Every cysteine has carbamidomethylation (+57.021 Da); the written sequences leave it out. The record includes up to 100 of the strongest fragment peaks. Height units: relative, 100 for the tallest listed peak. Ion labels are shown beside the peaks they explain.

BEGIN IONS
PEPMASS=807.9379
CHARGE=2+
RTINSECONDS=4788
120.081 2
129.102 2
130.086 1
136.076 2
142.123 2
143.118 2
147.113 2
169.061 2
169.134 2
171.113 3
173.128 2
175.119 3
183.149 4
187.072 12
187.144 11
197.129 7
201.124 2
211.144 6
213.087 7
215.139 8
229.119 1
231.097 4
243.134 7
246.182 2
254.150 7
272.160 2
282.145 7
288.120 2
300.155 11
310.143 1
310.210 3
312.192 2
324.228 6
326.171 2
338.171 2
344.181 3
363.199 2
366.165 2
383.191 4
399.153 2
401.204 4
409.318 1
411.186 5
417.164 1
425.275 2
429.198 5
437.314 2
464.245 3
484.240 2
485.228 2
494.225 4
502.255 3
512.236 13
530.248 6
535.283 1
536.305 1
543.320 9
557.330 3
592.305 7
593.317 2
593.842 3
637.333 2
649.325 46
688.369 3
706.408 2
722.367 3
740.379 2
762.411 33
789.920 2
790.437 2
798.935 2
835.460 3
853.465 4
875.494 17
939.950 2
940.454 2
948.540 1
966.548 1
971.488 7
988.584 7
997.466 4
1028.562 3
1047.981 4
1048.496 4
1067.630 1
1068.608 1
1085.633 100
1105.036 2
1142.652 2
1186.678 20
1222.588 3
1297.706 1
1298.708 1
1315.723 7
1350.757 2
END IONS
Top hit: no confident match
Precursor neutral mass: 1613.861 Da

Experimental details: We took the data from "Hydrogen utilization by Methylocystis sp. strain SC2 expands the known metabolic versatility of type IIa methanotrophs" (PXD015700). The sample originates from Methylocystis hydrogenophila. Experimental condition: strain: SC2; material: cells. Protease for the digest: trypsin. These spectra were measured on Q Exactive.